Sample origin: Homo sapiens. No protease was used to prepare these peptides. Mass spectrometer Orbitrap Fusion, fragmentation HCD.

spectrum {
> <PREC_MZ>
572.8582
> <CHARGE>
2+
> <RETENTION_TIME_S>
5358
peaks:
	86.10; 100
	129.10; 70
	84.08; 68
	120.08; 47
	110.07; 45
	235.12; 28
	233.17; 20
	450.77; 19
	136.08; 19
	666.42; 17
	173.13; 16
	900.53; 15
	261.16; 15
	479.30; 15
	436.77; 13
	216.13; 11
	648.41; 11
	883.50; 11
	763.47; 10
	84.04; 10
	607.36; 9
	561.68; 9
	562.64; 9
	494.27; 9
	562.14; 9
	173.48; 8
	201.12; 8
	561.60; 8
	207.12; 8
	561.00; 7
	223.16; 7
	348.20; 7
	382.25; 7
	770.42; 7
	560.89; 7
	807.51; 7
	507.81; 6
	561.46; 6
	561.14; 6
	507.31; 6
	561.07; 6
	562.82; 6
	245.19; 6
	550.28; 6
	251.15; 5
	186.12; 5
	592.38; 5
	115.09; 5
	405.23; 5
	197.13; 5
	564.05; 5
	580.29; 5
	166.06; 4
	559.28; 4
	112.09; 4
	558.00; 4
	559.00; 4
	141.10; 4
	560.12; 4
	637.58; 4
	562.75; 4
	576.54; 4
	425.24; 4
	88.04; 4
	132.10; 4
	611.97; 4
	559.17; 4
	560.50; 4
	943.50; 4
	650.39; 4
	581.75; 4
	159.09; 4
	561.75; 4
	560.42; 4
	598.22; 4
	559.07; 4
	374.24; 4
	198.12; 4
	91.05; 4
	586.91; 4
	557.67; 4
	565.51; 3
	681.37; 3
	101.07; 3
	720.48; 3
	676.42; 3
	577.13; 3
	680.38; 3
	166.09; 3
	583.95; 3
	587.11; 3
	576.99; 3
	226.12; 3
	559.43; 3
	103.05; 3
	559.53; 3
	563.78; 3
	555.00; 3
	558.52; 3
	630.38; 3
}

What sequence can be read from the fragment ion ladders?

The uncharged mass of the precursor at m/z 572.8582 (2+) is 1143.702 Da.

We read the y series from the C-terminus, starting from water plus a proton (19.018):
y1 132.10: +113.08 = L/I
y2 245.19: +113.09 = L/I
y3 382.25: +137.06 = H
y4 479.30: +97.05 = P
y5 592.38: +113.08 = L/I
y6 720.48: +128.10 = K
y7 807.51: +87.03 = S
The whole peptide (MH+) lies 337.20 above the last y ion, matching a gap, left open

b ions: N-terminus first, starting mass one proton (1.007):
b 425.24: +424.23 = a gap, left open
b 666.42: +241.18 = a gap that fits K + L/I (order open)
b 763.47: +97.05 = P
b 900.53: +137.06 = H
Going from the last b ion to the whole peptide (MH+ minus water): 226.17 = maybe L/I + L/I

Together the steps give [337.20 Da]SKLPHLL, with each open stretch written as its mass. Each L may be isoleucine.

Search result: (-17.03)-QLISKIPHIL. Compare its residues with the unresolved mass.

Gap 337.20 -> (-17.03)-QLI (337.200)
Calculated mass 1143.702 Da; observed 1143.702 Da.

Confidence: very high, 99%
Peak annotations: 84.04 is a1+, 84.08 is immonium K-NH3, 86.10 is immonium L/I, 101.07 is immonium Q, 110.07 is immonium H, 132.10 is y1+, 197.13 is a2+, 245.19 is y2+, 348.20 is IPH internal, 382.25 is y3+, 425.24 is b4+, 450.77 is b8++, 479.30 is y4+, 507.31 is b9++, 507.81 is b9++ isotope, 592.38 is y5+, 648.41 is b6-H2O+, 666.42 is b6+, 720.48 is y6+, 763.47 is b7+, 807.51 is y7+, 883.50 is b8-NH3+, 900.53 is b8+